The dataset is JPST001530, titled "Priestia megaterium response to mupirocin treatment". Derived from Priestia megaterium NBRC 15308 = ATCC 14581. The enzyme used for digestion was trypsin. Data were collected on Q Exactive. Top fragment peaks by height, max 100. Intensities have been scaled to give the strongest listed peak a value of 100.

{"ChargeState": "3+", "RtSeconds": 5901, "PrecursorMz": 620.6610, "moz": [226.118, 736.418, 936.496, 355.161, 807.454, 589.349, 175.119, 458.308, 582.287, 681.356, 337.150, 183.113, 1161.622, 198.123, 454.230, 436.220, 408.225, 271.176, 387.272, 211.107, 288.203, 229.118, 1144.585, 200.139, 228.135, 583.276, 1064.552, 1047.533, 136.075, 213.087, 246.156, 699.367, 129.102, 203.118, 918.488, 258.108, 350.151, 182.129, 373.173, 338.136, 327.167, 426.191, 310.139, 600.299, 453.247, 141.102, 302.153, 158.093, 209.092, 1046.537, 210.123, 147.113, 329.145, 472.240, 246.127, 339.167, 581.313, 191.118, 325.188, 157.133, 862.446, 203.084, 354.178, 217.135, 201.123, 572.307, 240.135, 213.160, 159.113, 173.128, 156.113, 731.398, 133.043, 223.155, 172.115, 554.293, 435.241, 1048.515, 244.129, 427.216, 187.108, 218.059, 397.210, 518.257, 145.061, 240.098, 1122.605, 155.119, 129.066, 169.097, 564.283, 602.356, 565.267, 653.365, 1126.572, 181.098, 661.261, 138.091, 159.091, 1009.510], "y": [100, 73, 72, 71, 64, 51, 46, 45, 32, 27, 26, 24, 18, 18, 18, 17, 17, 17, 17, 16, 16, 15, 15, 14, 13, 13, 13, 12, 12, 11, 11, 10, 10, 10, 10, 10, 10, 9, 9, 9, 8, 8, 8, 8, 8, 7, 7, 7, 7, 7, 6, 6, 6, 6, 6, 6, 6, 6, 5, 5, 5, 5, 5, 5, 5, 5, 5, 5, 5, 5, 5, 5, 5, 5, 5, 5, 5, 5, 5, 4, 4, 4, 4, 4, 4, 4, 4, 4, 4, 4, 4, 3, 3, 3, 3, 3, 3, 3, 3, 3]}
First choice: QVGSVEVPQEAFMAVLR
Reliability: very high
Theoretical neutral mass: 1858.9611 Da
Precursor mass error: +0.0 ppm
Matched intensity: 72%
Cleavages seen: 12 of 16
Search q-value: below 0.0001
Measured neutral mass: 1858.961 Da
Marked peaks: 175.12 y1 | 288.20 y2 | 387.27 y3 | 458.31 y4 | 589.35 y5 | 736.42 y6 | 807.45 y7 | 936.50 y8 | 1064.55 y9 | 581.31 y10^2 | 228.14 b2 | 600.30 b6 | 699.37 b7 | 158.09 y1-17 | 271.18 y2-17 | 918.49 y8-18 | 1046.54 y9-18 | 1047.53 y9-17 | 1144.59 y10-17 | 572.31 y10-18^2 | 210.12 b2-18 | 211.11 b2-17 | 354.18 b4-18 | 355.16 b4-17 | 453.25 b5-18 | 454.23 b5-17 | 582.29 b6-18 | 583.28 b6-17 | 681.36 b7-18 | 200.14 a2 | 145.06 internal GS | 159.11 internal SV-28 | 169.10 internal SV-18 | 187.11 internal SV | 198.12 internal PQ-28 | 201.12 internal VE-28 | 203.08 internal MA | 213.16 internal VL | 226.12 internal PQ | 229.12 internal VE | 240.10 internal QE-18 | 244.13 internal VGS | 258.11 internal QE | 302.15 internal MAV | 325.19 internal VPQ | 329.15 internal QEA | 350.15 internal AFM | 373.17 internal GSVE